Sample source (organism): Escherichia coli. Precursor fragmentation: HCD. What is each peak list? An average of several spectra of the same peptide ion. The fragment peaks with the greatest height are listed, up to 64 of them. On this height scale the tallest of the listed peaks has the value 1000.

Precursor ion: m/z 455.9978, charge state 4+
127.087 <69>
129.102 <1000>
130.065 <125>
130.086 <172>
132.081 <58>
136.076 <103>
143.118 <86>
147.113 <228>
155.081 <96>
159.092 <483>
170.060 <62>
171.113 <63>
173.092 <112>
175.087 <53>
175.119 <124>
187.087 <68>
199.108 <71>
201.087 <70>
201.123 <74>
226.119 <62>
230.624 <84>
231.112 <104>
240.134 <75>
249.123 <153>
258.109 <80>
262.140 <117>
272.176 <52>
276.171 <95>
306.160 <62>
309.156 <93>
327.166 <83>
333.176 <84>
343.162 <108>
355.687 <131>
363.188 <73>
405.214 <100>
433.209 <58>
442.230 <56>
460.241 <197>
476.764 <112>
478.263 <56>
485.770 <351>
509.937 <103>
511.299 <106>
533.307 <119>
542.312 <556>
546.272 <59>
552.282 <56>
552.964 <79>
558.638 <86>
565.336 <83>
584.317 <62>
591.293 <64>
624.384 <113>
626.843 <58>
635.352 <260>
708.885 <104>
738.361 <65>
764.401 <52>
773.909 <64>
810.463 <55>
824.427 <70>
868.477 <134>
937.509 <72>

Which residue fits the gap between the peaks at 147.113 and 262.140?
The spacing of 115.027 matches aspartate (D), whose residue mass is 115.027.

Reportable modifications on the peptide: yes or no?
The answer is no.

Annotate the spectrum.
{"147.11": "y1 +K", "262.14": "y2 +D", "363.19": "y3 +T", "460.24": "y4 +P", "230.62": "y4^2", "485.77": "y8^2", "542.31": "y9^2 +I", "635.35": "y10^2 +W", "708.89": "y11^2 +F", "558.64": "y13^3 +KE", "276.17": "b2 +FK", "405.21": "b3 +E", "552.28": "b4 +F", "738.36": "b5 +W", "129.10": "y1-H2O", "130.09": "y1-NH3", "173.09": "y3-H2O^2", "442.23": "y4-H2O", "476.76": "y8-H2O^2", "533.31": "y9-H2O^2", "626.84": "y10-NH3^2", "764.40": "y12-H2O^2", "171.11": "int PT-CO", "199.11": "int PT", "511.30": "int ERPK", "591.29": "int KEFW", "159.09": "imm(W)"}

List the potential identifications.
FKEFWIERPKPTDK
Assignment confidence: 0.99

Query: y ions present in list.
y1, y2, y3, y4, y8, y9, y10, y11 and y13.